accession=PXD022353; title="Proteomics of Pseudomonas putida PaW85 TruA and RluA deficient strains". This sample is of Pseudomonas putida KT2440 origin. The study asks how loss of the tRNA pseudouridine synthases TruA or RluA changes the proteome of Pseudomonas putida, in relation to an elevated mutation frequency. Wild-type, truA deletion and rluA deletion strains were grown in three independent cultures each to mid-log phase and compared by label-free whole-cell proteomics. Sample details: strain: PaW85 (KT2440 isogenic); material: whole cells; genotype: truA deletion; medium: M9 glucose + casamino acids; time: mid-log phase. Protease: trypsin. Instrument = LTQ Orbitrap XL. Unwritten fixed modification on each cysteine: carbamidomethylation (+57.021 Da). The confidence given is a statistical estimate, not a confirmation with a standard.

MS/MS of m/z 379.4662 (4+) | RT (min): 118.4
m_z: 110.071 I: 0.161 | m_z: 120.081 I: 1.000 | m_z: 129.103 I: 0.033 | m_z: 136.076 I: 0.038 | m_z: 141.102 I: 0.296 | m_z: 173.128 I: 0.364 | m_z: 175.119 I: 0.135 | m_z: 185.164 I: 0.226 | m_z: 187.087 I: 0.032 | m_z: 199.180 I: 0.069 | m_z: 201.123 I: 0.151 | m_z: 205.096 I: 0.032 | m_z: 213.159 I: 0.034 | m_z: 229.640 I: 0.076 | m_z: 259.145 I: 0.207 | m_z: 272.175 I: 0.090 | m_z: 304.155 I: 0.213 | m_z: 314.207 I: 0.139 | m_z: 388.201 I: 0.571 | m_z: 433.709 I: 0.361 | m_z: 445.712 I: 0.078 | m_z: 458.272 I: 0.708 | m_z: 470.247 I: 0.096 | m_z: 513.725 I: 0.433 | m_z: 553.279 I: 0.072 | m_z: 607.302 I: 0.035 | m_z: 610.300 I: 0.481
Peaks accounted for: imm. H 110.071, a2 173.128, y1 175.119, b2 201.123, y5(2+) 304.155, b3 314.207, y7(2+) 388.201, y8(2+) 445.712, y4 470.247, y5 607.302
Top candidate: SILVVLDPAHAHSR (confidence 99%)
PTMs: none
Calculated monoisotopic mass: 1513.8365 Da
Bond coverage: 7 of 13
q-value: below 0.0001
Protein: Universal stress protein family (PP_2187, Q88KV2)
Protein positions: 6-19
Species: Pseudomonas putida
Precursor neutral mass: 1513.836 Da
Order taken from the database: S1-I2, V4-L6, P8-A9, A11-S13